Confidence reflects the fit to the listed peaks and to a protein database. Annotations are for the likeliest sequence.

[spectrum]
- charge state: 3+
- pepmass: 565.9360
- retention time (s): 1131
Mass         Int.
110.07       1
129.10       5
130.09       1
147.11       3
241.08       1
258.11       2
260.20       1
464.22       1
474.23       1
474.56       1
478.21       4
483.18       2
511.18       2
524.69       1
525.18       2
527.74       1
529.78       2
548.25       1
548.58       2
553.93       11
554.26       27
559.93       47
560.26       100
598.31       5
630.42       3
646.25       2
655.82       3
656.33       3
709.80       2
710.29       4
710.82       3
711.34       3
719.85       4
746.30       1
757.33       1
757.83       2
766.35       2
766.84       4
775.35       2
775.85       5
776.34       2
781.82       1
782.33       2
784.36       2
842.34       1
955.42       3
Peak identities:
110.07: imm(H)
129.10: y1-18
130.09: y1-17
147.11: y1
241.08: b2-17
258.11: b2
260.20: y2
483.18: b4-18
524.69: b8-18^2
525.18: b8-17^2
529.78: y8^2
559.93: p-18^3
560.26: p-17^3
598.31: y9^2
630.42: y5
646.25: b10-17^2
655.82: y10^2
709.80: b11-18^2
710.29: b11-17^2
711.34: y11-17^2
719.85: y11^2
766.35: b12-18^2
766.84: b12-17^2
775.35: b12^2
775.85: y12-17^2
784.36: y12^2
Peptide: QEQDHC(cam)MHLEKIK (confident)
PTMs: carbamidomethylation on C6
Molecular formula: C70H114N22O23S2
Mass error: -0.4 ppm
Matched intensity: 74%
Backbone bonds with an ion: 8 of 12
Order not fixed by the main ion series: C6-H8, L9-K11

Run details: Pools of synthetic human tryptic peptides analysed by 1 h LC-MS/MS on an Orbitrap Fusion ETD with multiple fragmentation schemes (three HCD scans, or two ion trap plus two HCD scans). Recorded for this sample: run type: standard. Which fragmentation method? HCD. The peptides are synthetic standards.